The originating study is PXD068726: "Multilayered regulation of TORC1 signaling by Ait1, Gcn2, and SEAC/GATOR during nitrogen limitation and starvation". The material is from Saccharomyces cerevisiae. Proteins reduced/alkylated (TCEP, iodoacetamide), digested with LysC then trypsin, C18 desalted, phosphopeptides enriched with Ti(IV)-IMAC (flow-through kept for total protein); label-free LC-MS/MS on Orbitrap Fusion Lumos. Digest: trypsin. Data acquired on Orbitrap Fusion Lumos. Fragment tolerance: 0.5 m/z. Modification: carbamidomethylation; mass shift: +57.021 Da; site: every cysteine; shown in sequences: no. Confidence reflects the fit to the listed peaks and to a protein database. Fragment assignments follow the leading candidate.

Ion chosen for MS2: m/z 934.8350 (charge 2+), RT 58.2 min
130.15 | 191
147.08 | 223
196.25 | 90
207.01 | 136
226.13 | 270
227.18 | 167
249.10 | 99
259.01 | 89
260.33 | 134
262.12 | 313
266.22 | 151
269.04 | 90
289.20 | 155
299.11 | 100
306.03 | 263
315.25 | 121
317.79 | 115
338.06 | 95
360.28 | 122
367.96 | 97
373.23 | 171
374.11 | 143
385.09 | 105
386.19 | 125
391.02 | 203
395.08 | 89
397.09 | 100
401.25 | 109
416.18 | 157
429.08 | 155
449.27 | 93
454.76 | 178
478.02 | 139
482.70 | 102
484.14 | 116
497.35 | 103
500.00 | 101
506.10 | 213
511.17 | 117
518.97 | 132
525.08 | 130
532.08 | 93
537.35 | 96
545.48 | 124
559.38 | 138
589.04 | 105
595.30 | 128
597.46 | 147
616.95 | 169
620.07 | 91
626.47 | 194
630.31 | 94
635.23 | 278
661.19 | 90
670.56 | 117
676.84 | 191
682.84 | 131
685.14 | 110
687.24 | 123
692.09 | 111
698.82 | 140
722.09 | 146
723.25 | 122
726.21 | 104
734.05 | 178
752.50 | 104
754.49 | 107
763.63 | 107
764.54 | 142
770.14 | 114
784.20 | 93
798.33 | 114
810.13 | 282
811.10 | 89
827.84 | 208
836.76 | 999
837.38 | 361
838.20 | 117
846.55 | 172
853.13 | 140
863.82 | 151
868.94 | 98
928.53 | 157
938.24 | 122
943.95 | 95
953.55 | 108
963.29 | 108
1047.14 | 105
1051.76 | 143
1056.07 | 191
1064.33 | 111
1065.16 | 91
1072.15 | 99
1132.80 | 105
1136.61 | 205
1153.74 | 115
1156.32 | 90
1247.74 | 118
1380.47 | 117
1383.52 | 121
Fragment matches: y(1) +K = 147.08, y(2) +D = 262.12, y(3) +E = 391.02, y(4) +D = 506.10, y(5) +E = 635.23, b(3) +RAA = 299.11, b(5) +S(+79.97)E = 595.30, b(12)-H3PO4 = 1380.47
Best candidate: RAAS(+79.97)EES(+79.97)DVEEDEDK
Confidence in the match: 99%
Mods: phosphorylation on S4 and phosphorylation on S7
Molecular formula: C66H107N19O40P2
Mass error: +8.4 ppm
Intensity explained: 11%
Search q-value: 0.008
From protein: Ribosome biogenesis protein ERB1 (ERB1, Q04660)
Location: 17-31
Organism: Saccharomyces cerevisiae
Stretches of unproven order: R1-A3, S4-E5, E6-E10